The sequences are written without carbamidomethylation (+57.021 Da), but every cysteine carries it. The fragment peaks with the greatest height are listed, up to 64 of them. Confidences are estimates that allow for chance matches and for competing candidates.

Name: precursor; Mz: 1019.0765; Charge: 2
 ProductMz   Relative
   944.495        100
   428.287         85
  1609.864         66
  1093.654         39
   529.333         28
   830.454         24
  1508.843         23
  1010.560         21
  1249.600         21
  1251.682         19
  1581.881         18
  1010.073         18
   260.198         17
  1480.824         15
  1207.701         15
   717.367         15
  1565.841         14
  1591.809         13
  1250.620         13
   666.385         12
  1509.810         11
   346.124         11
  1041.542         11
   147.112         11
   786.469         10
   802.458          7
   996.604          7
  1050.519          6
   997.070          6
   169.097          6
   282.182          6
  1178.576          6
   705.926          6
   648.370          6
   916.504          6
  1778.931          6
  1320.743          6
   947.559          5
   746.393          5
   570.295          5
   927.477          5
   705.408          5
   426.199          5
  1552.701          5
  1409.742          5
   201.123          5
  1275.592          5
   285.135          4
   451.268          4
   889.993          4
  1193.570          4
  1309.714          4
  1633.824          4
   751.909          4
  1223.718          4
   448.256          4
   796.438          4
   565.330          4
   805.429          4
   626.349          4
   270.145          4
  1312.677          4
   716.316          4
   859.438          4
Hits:
- RSSPAAFINPPIGTVTPALK (confidence 99%)
Molecular formula: C93H153N25O26
Calculated mass: 2036.1419 Da
Precursor error: -1.7 ppm
Explained intensity: 71%
Protein match: Polymerase delta-interacting protein 3 (POLDIP3, Q9BY77)
Position in protein: 125-144
Precursor neutral mass: 2036.138 Da
Order taken from the database: R1-A6, P11-I12, G13-T14, P17-A18
Peak annotations:
* 147.112 = y(1)+
* 169.097 = int(PA)
* 201.123 = int(TV)
* 260.198 = y(2)+
* 270.145 = int(TPA)
* 282.182 = int(PAL)
* 428.287 = y(4)+
* 529.333 = y(5)+
* 565.330 = int(PPIGTV)
* 570.295 = b(6)+
* 626.349 = b(12)++
* 717.367 = b(7)+
* 746.393 = b(15)-NH3++
* 786.469 = y(8)+
* 796.438 = b(16)-H2O++
* 802.458 = a(8)+
* 805.429 = b(16)++
* 830.454 = b(8)+
* 927.477 = b(9)-NH3+
* 944.495 = b(9)+
* 996.604 = y(10)+
* 1010.073 = precursor-H2O++
* 1010.560 = precursor-NH3++
* 1041.542 = b(10)+
* 1093.654 = y(11)+
* 1207.701 = y(12)+
* 1251.682 = b(12)+
* 1409.742 = b(14)+
* 1480.824 = a(15)+
* 1508.843 = b(15)+
* 1609.864 = b(16)+

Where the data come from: Biological source: Homo sapiens. Recorded for this sample: run type: fraction series; strain: Hep3B; material: cells; health: hepatocellular carcinoma; method: Q Exactive, data-dependent LC-MS/MS; fraction: fraction 18. Fragmentation used: HCD.